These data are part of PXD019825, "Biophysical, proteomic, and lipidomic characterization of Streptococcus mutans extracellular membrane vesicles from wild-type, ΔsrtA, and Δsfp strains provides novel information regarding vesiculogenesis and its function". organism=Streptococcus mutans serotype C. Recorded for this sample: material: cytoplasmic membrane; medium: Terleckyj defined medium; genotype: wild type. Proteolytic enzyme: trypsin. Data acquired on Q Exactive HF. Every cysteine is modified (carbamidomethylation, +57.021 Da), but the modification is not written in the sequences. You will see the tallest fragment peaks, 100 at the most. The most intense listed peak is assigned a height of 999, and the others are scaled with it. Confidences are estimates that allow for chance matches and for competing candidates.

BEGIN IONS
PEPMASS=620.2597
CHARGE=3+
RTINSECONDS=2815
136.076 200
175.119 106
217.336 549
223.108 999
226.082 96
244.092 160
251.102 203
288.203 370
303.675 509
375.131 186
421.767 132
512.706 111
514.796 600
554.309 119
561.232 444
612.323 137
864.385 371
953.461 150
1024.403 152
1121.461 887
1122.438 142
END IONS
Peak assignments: 136.076 Imm-Y | 175.119 y1 | 223.108 a2 | 226.082 NE-H2O internal | 244.092 NE internal | 251.102 b2 | 375.131 MNE internal | 512.706 y8^2 | 561.232 y9^2 | 864.385 y7 | 1024.403 y8 | 1121.461 y9
Potential peptides:
* SYMNELPCATCHGYR	90%
Modified residues: only the fixed ones
Calculated mass: 1857.7597 Da
Precursor mass error: -1.3 ppm
Share of listed intensity explained: 59%
Cleavages seen: 5 of 14
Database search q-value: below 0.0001
From protein: UvrABC system protein A (uvrA, P72481)
Protein's organism: Streptococcus mutans
Stretches of unproven order: S1-Y2, M3-L6, A9-Y14